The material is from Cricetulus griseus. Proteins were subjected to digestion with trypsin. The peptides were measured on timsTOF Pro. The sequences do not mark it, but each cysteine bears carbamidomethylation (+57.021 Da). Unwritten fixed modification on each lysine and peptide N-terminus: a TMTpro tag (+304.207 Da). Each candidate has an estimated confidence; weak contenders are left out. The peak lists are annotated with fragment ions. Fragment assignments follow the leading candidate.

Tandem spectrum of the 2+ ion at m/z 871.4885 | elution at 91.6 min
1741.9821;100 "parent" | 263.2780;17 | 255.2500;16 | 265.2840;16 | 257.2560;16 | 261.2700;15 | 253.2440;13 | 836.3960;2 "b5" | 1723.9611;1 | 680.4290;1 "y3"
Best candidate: TEEGDLLQTK (confidence 60%); or anything else (confidence 40%)
Measured neutral mass: 1740.962 Da